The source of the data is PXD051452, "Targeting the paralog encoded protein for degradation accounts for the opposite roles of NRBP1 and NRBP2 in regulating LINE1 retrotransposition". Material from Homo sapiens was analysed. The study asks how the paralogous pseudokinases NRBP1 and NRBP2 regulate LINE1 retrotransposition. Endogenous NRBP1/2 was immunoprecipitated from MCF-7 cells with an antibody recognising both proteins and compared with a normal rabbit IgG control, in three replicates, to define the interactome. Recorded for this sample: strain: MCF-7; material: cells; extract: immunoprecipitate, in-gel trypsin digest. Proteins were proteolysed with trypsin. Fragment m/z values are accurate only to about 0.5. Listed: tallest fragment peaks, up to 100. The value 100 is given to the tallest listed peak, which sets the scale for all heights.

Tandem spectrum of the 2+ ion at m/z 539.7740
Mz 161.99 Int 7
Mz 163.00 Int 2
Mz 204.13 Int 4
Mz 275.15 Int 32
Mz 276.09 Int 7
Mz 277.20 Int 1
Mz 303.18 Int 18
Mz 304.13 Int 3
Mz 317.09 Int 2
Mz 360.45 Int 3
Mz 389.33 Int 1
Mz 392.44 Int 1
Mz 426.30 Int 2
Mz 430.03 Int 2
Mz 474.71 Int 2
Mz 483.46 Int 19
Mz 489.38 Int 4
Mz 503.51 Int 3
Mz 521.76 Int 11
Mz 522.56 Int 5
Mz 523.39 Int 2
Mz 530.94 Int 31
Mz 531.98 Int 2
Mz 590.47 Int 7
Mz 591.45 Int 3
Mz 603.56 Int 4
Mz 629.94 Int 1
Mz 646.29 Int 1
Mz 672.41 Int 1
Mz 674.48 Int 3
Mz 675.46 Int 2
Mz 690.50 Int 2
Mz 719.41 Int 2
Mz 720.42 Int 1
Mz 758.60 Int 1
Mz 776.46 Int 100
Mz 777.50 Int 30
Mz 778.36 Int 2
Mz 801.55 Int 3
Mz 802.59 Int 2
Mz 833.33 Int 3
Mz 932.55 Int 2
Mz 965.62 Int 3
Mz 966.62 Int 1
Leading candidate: none found
Precursor neutral mass: 1077.533 Da